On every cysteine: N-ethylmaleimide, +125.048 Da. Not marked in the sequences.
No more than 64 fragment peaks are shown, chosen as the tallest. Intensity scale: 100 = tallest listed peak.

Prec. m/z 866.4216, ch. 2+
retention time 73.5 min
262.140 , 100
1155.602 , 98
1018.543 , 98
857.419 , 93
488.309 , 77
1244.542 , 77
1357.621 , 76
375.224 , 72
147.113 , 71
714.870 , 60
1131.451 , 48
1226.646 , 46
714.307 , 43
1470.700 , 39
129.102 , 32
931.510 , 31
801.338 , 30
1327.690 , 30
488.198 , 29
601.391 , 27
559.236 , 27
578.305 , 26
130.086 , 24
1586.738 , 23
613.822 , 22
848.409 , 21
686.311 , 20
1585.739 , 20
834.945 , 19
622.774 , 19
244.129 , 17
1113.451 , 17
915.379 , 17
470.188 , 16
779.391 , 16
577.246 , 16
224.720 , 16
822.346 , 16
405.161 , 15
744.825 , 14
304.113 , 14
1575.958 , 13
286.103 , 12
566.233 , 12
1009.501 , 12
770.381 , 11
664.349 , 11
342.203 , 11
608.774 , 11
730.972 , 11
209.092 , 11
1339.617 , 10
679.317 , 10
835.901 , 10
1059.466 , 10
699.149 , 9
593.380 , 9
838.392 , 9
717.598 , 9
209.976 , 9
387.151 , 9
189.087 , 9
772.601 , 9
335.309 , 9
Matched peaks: y1 +K = 147.113, y2 +D = 262.140, y3 +L = 375.224, y4 +L = 488.309, y5 +I = 601.391, y8 +NSE = 931.510, y9 +S = 1018.543, y10 +H = 1155.602, y10²⁺ = 578.305, y11 +A = 1226.646, y11²⁺ = 613.822, y12 +T = 1327.690, y12²⁺ = 664.349, y13²⁺ +T = 714.870, y14²⁺ +E = 779.391, b3 +SSE = 304.113, b4 +T = 405.161, b6 +TA = 577.246, b7 +H = 714.307, b8 +S = 801.338, b9 +N = 915.379, b11 +SE = 1131.451, b11²⁺ = 566.233, b12 +I = 1244.542, b12²⁺ = 622.774, b13 +L = 1357.621, b13²⁺ = 679.317, b14 +L = 1470.700, b15 +D = 1585.739, y1-H2O = 129.102, y1-NH3 = 130.086, y2-H2O = 244.129, y14-H2O²⁺ = 770.381, b3-H2O = 286.103, b4-H2O = 387.151, b5-H2O = 488.198, b6-H2O = 559.236, b11-H2O = 1113.451, b13-H2O = 1339.617, a7 = 686.311, parent-H2O²⁺ = 857.419, internal LLD = 342.203, b15 isotope = 1586.738
Proposed peptides:
- SSETTAHSNSEILLDK (confidence 99%)
Modifications: none; Elemental formula: C71H118N20O30; Error: -2.1 ppm; Bonds covered: 13 of 15; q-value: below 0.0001; Measured neutral mass: 1730.829 Da; Order not fixed by the main ion series: S10-E11

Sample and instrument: Taxonomy: Drosophila melanogaster. Conditions of this sample: strain: S2R+; material: cells; genotype: control knockdown (lacZ dsRNA). Protein digestion was performed with trypsin. Fragment spectra were generated by HCD and measured on Q Exactive Plus.